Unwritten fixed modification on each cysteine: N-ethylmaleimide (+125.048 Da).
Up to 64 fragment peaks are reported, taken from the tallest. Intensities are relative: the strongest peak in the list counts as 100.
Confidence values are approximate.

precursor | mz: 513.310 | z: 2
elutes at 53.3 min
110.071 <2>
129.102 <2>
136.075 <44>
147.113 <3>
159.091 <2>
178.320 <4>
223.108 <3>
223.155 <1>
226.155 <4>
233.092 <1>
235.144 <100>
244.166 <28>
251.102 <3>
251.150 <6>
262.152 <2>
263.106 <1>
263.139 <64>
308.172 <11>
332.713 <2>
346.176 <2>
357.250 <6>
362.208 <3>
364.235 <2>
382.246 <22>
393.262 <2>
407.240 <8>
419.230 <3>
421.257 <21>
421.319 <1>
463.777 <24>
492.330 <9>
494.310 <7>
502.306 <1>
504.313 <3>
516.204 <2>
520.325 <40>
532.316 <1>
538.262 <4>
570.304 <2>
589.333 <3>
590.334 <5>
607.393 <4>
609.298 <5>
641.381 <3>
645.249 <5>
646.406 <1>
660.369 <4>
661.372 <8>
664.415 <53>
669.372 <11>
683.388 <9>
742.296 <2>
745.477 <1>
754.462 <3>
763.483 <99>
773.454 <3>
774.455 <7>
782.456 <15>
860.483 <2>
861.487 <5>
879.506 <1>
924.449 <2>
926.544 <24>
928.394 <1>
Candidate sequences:
1. VYVGIHIPK | secure, 99%
Mods: none; Bond coverage: 8 of 8; Observed mass: 1024.605 Da; Order not shown by the fragments: none
Matched peaks: 110.071 is immonium H, 129.102 is y1-H2O, 136.075 is immonium Y, 147.113 is y1, 223.155 is internal IH-CO, 226.155 is y2-H2O, 235.144 is a2, 244.166 is y2, 251.150 is internal IH, 263.139 is b2, 308.172 is internal GIH, 332.713 is y6++, 357.250 is y3, 362.208 is b3, 364.235 is internal IHI, 382.246 is y7++, 407.240 is internal VGIH, 419.230 is b4, 421.257 is internal GIHI, 463.777 is y8++, 494.310 is y4, 532.316 is b5, 607.393 is y5, 641.381 is a6, 664.415 is y6, 669.372 is b6, 754.462 is a7, 763.483 is y7, 782.456 is b7, 879.506 is b8, 926.544 is y8

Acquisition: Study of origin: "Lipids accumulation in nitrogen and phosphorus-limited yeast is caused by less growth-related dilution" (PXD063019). Organisms in this study: Yarrowia lipolytica and Rhodotorula toruloides. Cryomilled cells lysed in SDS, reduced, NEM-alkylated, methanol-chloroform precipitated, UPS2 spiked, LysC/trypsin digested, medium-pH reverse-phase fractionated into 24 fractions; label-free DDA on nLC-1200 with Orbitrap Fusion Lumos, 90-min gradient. Protease for the digest: trypsin. Note that fragmentation was by HCD.